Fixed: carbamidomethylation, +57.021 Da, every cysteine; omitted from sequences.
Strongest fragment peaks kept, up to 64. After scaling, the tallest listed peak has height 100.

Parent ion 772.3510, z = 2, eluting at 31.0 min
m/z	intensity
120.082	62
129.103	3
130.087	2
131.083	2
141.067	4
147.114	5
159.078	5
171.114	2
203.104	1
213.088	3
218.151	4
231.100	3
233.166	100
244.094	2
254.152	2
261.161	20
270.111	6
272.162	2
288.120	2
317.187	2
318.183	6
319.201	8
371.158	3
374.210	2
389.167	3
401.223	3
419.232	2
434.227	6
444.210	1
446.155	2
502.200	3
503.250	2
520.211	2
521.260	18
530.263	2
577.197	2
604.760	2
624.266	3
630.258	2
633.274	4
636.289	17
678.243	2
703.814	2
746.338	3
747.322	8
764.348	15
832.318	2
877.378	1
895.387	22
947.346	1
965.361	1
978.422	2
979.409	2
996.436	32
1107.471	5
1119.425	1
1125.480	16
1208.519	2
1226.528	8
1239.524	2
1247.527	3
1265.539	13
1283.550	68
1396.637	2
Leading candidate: FIGTETMQDSDTAK
Match confidence: near certain
Next best: none close
Modifications: none
Chemical formula: C64H102N16O26S
Calculated monoisotopic mass: 1542.6872 Da
Precursor error: +0.2 ppm
Share of listed intensity explained: 94%
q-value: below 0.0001
Species: Trichoplusia ni
Order not shown by the fragments: none
Peak annotations:
a2	233.166
y12	1283.550
immonium F	120.082
y9	996.436
y8	895.387
b2	261.161
y5	521.260
y6	636.289
y10	1125.480
y7	764.348
y12-H2O	1265.539
y7-NH3	747.322
y11	1226.528
y3	319.201
internal GTE-H2O	270.111
b3	318.183
y4	434.227
internal GT	159.078
y10-H2O	1107.471
y1	147.114
internal GT-H2O	141.067
y12-H2O^2	633.274
y2	218.151
y7-H2O	746.338
y1-H2O	129.103
internal TE	231.100
internal TE-H2O	213.088
b4-H2O	401.223
internal GTET	389.167
internal GTE	288.120
y9-H2O	978.422
internal GT-CO	131.083
y1-NH3	130.087
y5-H2O	503.250
internal QDSD	446.155
y11-H2O	1208.519
internal IGT-H2O	254.152
b5-H2O	530.263
b4	419.232
internal QD	244.094
internal IG	171.114
y11-H2O^2	604.760
y13	1396.637
y9-NH3	979.409
internal IGT	272.162
y8-H2O	877.378
internal TE-CO	203.104

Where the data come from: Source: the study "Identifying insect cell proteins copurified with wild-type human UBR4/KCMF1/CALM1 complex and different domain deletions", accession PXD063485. The sample originates from Trichoplusia ni. Sample conditions: strain: High Five cells; material: purified recombinant human UBR4/KCMF1/CALM1 complex with copurified insect proteins; extract: HisTrap affinity and size-exclusion purification. Protease used: trypsin. Instrument: Orbitrap Exploris 480, HCD.